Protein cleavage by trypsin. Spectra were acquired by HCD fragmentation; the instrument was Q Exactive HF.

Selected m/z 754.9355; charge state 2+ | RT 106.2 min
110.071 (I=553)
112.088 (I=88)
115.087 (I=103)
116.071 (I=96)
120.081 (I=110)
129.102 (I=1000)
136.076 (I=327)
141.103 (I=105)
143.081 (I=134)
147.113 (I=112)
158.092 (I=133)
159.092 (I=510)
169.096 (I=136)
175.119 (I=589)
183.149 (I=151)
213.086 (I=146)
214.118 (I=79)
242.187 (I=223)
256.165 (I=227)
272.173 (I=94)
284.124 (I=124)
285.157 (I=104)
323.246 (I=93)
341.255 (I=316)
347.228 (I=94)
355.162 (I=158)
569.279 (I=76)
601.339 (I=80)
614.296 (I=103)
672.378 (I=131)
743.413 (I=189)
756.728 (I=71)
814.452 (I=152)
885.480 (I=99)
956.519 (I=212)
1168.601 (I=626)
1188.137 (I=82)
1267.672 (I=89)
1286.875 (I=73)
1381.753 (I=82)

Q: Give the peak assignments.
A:
ion	m/z
y1 +R	175.119
y7	601.339
y8 +A	672.378
y9 +A	743.413
y10 +A	814.452
y11 +A	885.480
y12 +A	956.519
y14 +PD	1168.601
y15 +V	1267.672
b2 +LK	242.187
b3 +V	341.255
y1-NH3	158.092
b3-H2O	323.246
internal AAA	214.118
internal PDA	284.124
internal AAAA	285.157
internal PDAA	355.162
immonium R-NH3	112.088

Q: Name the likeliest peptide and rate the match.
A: LKVPDAAAAAAAAAAAR
Match confidence: 0.99

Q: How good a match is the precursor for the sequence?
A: With a calculated m/z of 754.9308, the error comes to +6.2 ppm.

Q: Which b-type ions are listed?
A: b2 and b3.

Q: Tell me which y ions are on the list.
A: y1, y7, y8, y9, y10, y11, y12, y14 and y15.